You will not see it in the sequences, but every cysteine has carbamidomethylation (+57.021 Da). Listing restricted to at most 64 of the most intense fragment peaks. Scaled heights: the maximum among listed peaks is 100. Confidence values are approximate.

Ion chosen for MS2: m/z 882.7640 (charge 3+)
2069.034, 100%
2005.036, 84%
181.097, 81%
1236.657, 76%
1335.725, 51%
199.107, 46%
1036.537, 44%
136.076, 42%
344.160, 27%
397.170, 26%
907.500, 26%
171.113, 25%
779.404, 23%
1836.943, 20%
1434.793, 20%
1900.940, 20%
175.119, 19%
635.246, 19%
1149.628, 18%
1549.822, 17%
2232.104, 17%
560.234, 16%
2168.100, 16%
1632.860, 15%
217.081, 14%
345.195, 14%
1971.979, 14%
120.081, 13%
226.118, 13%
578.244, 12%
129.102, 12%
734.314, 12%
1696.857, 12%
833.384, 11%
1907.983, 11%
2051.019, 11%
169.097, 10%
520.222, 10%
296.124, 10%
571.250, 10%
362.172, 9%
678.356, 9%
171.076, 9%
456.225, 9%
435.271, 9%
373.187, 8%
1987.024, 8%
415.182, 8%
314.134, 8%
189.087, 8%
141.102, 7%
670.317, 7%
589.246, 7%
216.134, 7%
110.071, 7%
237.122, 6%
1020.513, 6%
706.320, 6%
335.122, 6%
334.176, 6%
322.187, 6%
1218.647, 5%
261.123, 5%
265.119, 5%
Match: TDPTYPAGFM[Oxidation]DVVSIEKTNELFR (99%)
Mods: oxidation on M10; Elemental formula: C118H180N28O39S; Monoisotopic mass: 2645.2683 Da; Error: +0.7 ppm; Explained intensity: 89%; Cleavages seen: 19 of 22; Precursor neutral mass: 2645.270 Da; Order taken from the database: T1-D2, G8-F9, N19-E20
Fragment annotation:
2069.034, 100% y18
2005.036, 84% y18-CH4SO
181.097, 81% int. PT-H2O
1236.657, 76% y10
1335.725, 51% y11
199.107, 46% int. PT
1036.537, 44% y8
136.076, 42% Imm-Y
344.160, 27% int. PTY-H2O
397.170, 26% b4-H2O
907.500, 26% y7
171.113, 25% int. PT-CO
779.404, 23% y6
1836.943, 20% y16-CH4SO
1434.793, 20% y12
1900.940, 20% y16
175.119, 19% y1
635.246, 19% int. PAGFM[Oxidation]D
1149.628, 18% y9
1549.822, 17% y13
2232.104, 17% y19
560.234, 16% b5-H2O
2168.100, 16% y19-CH4SO
1632.860, 15% y14-CH4SO
217.081, 14% b2
345.195, 14% none
1971.979, 14% y17
120.081, 13% Imm-F
226.118, 13% int. PAG
578.244, 12% b5
129.102, 12% none
734.314, 12% none
1696.857, 12% y14
833.384, 11% none
1907.983, 11% y17-CH4SO
2051.019, 11% y18-H2O
169.097, 10% int. PA
520.222, 10% int. PAGFM[Oxidation]
296.124, 10% b3-H2O
571.250, 10% none
362.172, 9% int. PTY
678.356, 9% y5
171.076, 9% none
456.225, 9% none
435.271, 9% y3
373.187, 8% int. PAGF
1987.024, 8% none
415.182, 8% b4
314.134, 8% b3
189.087, 8% a2
141.102, 7% int. PA-CO
670.317, 7% none
589.246, 7% none
216.134, 7% none
110.071, 7% none
237.122, 6% int. TY-CO
1020.513, 6% none
706.320, 6% none
335.122, 6% none
334.176, 6% none
322.187, 6% y2
1218.647, 5% y10-H2O
261.123, 5% int. YP
265.119, 5% int. TY

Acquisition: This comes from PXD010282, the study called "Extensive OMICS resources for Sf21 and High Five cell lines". The study's record names Spodoptera frugiperda and Trichoplusia ni. Sample details: strain: Sf21; material: cells; extract: tryptic peptides, high pH reversed-phase prefractionated; method: MaxQuant Andromeda peak list, HCD FTMS. The enzyme used for digestion was trypsin. Note that fragments of known charge are reported as if singly charged.